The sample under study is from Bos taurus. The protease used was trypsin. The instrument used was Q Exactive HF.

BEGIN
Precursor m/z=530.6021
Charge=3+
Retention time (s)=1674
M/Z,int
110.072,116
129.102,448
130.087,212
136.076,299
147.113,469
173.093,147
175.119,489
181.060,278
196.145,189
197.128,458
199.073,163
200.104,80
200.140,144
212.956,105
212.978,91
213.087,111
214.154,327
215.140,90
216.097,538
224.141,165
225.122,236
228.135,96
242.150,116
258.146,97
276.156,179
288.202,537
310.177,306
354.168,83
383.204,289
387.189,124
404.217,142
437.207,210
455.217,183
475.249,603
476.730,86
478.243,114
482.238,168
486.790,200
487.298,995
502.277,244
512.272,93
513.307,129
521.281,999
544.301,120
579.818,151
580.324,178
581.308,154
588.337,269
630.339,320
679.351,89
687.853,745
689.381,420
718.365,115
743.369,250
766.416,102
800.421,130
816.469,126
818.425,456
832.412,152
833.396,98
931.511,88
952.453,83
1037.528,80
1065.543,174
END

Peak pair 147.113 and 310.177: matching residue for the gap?
Observed difference: 163.064. Matching residue: tyrosine (Y). Residue mass: 163.063.

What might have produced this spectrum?
SQDTADRPPQALYK
How sure: 0.99

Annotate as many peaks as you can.
y_1 (147.11), y_2 (310.18), y_7 (816.47), y_8++ (486.79), y_9++ (544.30), y_10++ (579.82), y_11++ (630.34), y_12++ (687.85), b_2 (216.10), y_1-H2O (129.10), y_1-NH3 (130.09), y_12-NH3++ (679.35), y_13-NH3++ (743.37), b_2-NH3 (199.07), imm Y (136.08), y_10++ isotope (580.32)
Another precursor seems to contribute: QLETLAQEK [z=2] - b_2 (242.15), y_2 (276.16), y_3 (404.22), y_4 (475.25), y_5 (588.34), y_6 (689.38), y_7 (818.43), y_8 (931.51)